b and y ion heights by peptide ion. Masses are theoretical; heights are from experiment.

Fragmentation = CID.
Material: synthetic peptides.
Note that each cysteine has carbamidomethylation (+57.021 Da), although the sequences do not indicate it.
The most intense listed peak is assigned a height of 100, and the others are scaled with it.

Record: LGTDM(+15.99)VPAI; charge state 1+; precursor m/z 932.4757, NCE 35
272.16 1 b3
300.19 4 y3
387.19 4 b4
399.26 2 y4
534.22 4 b5
546.30 3 y5
633.29 100 b6
661.32 2 y6
730.34 4 b7
762.37 2 y7
801.38 27 b8
819.39 3 y8

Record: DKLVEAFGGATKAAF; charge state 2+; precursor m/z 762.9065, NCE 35
237.12 1 y2
244.13 2 b2
308.16 1 y3
333.18 1 y7^2
357.21 4 b3
402.22 1 b7^2
435.23 1 y9^2
436.26 4 y4
456.28 9 b4
459.24 1 b9^2
537.30 4 y5
545.28 1 b11^2
584.80 1 y12^2
585.32 8 b5
608.34 2 y6
609.33 4 b12^2
641.35 1 y13^2
644.85 32 b13^2
656.36 11 b6
665.36 5 y7
680.37 100 b14^2
705.39 17 y14^2
722.38 19 y8
803.43 17 b7
860.45 5 b8
869.45 15 y9
917.47 2 b9
940.49 15 y10
988.51 8 b10
1069.53 20 y11
1089.56 9 b11
1168.60 12 y12
1217.65 7 b12
1281.68 8 y13
1288.69 3 b13
1359.73 2 b14

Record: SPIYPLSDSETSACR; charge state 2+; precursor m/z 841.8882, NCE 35
298.18 5 b3
335.15 1 y2
405.67 1 y7^2
406.19 1 y3
461.24 14 b4
463.19 1 y8^2
493.22 2 y4
558.29 1 b5
563.25 1 y10^2
594.27 3 y5
611.77 14 y11^2
671.38 3 b6
693.30 21 y12^2
723.31 2 y6
749.85 2 y13^2
758.41 2 b7
798.37 3 y14^2
810.34 7 y7
873.44 2 b8
925.37 6 y8
960.47 1 b9
1012.40 10 y9
1089.51 1 b10
1125.48 5 y10
1190.56 1 b11
1222.54 100 y11
1277.59 1 b12
1348.63 1 b13
1385.60 12 y12
1498.68 2 y13
1508.66 1 b14

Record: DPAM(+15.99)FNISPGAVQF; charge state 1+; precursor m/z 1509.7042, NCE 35
431.16 1 b4
464.25 1 y4
578.23 8 b5
618.32 100 y6
692.27 9 b6
705.36 69 y7
805.35 38 b7
818.44 7 y8
892.39 55 b8
932.48 8 y9
989.44 3 b9
1046.46 4 b10
1079.55 5 y10
1117.50 24 b11
1216.57 35 b12
1226.59 4 y11
1297.62 2 y12
1344.63 16 b13
1394.68 4 y13

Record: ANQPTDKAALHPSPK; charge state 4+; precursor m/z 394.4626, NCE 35
147.11 2 y1
166.10 1 y3^2
186.09 16 b2
189.11 1 y5^3
214.63 7 y4^2
244.17 2 y2
250.48 1 y7^3
274.16 1 y8^3
283.16 2 y5^2
314.15 8 b3
316.86 10 y9^3
331.20 2 y3
339.70 2 y6^2
355.20 5 y10^3
375.22 12 y7^2
378.19 9 b7^2
383.20 27 b11^3
388.88 14 y11^3
410.74 9 y8^2
411.20 9 b4
413.71 1 b8^2
415.55 11 b12^3
421.23 100 y12^3
428.25 10 y4
444.56 4 b13^3
449.22 2 b9^2
463.92 53 y13^3
474.78 7 y9^2
501.94 73 y14^3
505.77 16 b10^2
532.30 1 y10^2
565.31 2 y5
574.30 4 b11^2
582.82 2 y11^2
622.82 2 b12^2
627.27 1 b6
631.35 10 y12^2
666.34 1 b13^2
678.39 1 y6
695.38 1 y13^2
749.43 1 y7
755.37 1 b7
820.47 1 y8
826.41 1 b8
897.44 1 b9
1010.53 1 b10